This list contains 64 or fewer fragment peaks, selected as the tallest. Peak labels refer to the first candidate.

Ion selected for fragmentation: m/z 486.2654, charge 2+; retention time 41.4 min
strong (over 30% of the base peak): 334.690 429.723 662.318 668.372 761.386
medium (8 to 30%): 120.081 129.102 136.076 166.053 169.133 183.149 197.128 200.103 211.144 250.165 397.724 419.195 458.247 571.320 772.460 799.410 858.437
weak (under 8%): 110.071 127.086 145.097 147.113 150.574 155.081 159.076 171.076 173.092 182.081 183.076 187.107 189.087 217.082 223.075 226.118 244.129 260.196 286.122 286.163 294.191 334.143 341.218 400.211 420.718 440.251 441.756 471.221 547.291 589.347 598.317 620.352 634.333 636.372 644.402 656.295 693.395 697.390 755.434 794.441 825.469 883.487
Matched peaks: 166.05 y1 +M[Oxidation] | 223.08 y2 +G | 419.20 y4 +PV | 547.29 y5 +K | 662.32 y6 +D | 761.39 y7 +V | 858.44 y8 +P | 429.72 y8^2 | 211.14 b2 +LP | 159.08 y2-CH4SO | 598.32 y6-CH4SO | 697.39 y7-CH4SO | 794.44 y8-CH4SO | 397.72 y8-CH4SO^2 | 420.72 y8-H2O^2 | 183.15 a2 | 440.25 internal PVDK | 636.37 internal PVDKPV
Peptide call: LPVDKPVGM[Oxidation]
Confidence in the match: confident
Chemical formula: C43H74N10O13S
Precursor error: +0.5 ppm
Share of listed intensity explained: 45%
Bonds covered: 7 of 8
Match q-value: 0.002
Protein: Amyloid beta precursor protein binding family B member 2 (APBB2, Q92870)
Protein's organism: Homo sapiens
Measured neutral mass: 970.516 Da
Order taken from the database: P6-V7

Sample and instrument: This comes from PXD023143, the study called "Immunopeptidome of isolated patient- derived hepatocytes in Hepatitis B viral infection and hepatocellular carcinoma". The material is from Homo sapiens. Experimental condition: extract: HLA-I bound peptides (immunoprecipitation). Note that the peptides were measured with no protease digestion. The fragmentation method was HCD, and the measurements were made on Orbitrap Fusion Lumos.